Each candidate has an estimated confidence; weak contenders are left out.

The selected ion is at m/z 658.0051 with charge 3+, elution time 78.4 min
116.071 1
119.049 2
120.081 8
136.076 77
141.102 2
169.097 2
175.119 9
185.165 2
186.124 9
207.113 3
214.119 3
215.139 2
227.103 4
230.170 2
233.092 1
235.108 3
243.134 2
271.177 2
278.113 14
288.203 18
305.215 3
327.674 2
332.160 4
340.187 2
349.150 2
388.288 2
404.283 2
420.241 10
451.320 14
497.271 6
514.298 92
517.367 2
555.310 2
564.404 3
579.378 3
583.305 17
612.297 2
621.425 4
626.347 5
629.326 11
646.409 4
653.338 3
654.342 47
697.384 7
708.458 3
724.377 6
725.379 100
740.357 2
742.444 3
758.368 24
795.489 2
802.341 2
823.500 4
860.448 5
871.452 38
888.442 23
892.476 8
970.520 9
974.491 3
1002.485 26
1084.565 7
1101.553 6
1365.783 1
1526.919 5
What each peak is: 175.12 y1 +R, 288.20 y2 +L, 514.30 y4 +PE, 629.33 y5 +D, 758.37 y6 +E, 871.45 y7 +L, 970.52 y8 +V, 1084.57 y9 +N, 420.24 b1 +(tmtpro)-D, 583.31 b2 +Y, 654.34 b3 +A, 725.38 b4 +A, 888.44 b5 +Y, 1002.49 b6 +N, 1101.55 b7 +V, 271.18 y2-NH3, 497.27 y4-NH3, 612.30 y5-NH3, 740.36 y6-H2O, 555.31 a2, 626.35 a3, 697.38 a4, 860.45 a5, 974.49 a6, 186.12 internal NV-CO, 207.11 internal YA-CO, 214.12 internal NV, 215.14 internal LE-CO, 227.10 internal PE, 235.11 internal YA, 243.13 internal LE, 278.11 internal YN, 340.19 internal PEL, 349.15 internal AYN, 136.08 imm Y, 305.22 tag ion
Sequence: (tmtpro)-DYAAYNVLEDPELR, probability 0.99
Theoretical neutral mass: 1970.9910 Da
Precursor mass error: +1.2 ppm
Protein: Glutaredoxin-related protein 5, mitochondrial (Glrx5, D4ADD7)
Protein positions: 142-155
Observed mass: 1970.993 Da
Residues whose order the peaks leave open: P11-E12

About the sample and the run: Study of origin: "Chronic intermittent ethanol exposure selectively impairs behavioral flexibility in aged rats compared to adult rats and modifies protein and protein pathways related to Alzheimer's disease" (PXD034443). Sampled organism(s): Rattus norvegicus. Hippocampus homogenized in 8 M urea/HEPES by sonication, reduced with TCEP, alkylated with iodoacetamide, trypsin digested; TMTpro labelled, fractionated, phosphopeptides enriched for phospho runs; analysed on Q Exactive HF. The digest was prepared with trypsin. Instrument | Q Exactive HF.